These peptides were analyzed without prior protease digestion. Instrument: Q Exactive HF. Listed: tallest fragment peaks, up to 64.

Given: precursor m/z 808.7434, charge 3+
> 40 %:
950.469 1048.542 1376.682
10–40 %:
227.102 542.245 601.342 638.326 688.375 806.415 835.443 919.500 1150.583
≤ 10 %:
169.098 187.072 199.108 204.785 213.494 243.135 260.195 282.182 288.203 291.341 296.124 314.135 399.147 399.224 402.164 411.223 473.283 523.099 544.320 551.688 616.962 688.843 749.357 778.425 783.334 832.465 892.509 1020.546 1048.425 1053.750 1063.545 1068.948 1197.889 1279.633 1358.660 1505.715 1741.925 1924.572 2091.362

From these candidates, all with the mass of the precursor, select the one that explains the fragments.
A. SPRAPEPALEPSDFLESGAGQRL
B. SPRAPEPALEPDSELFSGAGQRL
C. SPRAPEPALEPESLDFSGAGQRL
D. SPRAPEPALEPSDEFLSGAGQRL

The answer is C, SPRAPEPALEPESLDFSGAGQRL. Counting the matched b and y ions gives 13 for A, 14 for B, 17 for C and 13 for D.

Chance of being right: 99%
Matched peaks:
* 1048.542 = b10
* 1376.682 = y13
* 950.469 = y9
* 835.443 = y8
* 688.375 = y7
* 806.415 = b8
* 1150.583 = y11
* 919.500 = b9
* 601.342 = y6
* 638.326 = b6
* 227.102 = internal PE
* 542.245 = internal PESLD
* 1020.546 = a10
* 1063.545 = y10
* 199.108 = internal PE-CO
* 314.135 = internal PES
* 296.124 = internal PES-H2O
* 473.283 = y4
* 169.098 = internal AP
* 1279.633 = y12
* 411.223 = internal EPAL
* 544.320 = y5
* 1358.660 = y13-H2O
* 688.843 = y13++
* 1505.715 = y14
* 243.135 = internal LE
* 778.425 = a8
* 282.182 = internal PAL
* 288.203 = y2